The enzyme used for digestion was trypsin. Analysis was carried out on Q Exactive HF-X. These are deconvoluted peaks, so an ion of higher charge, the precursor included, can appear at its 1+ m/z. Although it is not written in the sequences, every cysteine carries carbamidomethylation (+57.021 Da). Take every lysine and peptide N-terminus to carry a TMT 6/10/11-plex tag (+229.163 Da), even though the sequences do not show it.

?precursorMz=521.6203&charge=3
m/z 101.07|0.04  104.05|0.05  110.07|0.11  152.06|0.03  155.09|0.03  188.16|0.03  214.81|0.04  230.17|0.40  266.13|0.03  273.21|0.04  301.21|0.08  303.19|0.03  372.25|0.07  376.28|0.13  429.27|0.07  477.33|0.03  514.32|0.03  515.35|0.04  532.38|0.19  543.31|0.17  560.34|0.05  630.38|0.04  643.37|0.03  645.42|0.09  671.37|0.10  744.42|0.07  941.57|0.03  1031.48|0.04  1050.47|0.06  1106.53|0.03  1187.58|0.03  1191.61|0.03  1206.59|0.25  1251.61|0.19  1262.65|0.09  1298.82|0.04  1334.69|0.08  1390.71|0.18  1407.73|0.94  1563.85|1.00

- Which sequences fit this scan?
  AAGNQMNDRK
Assignment confidence: almost certain, 99%

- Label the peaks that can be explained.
  - Imm-Q, 101.07
- Imm-M, 104.05
- intact tag, 230.17
- a1, 273.21
- b1, 301.21
- b2, 372.25
- y1, 376.28
- b3, 429.27
- y2-NH3, 515.35
- y2, 532.38
- b4, 543.31
- y3-NH3, 630.38
- a5, 643.37
- b5, 671.37
- y4-NH3, 744.42
- b8, 1031.48
- b9, 1187.58
- y8, 1191.61
- y9, 1262.65

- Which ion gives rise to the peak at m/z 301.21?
  Ion b1 is the peak at m/z 301.21: the first residue (A), charge 1+.

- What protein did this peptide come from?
  Transport and Golgi organization protein 1 homolog (MIA3, Q5JRA6), residues 562 to 571.

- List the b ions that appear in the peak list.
  b1, b2, b3, b4, b5, b8 and b9.

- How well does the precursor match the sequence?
  Calculated m/z: 521.6206; error: -0.6 ppm.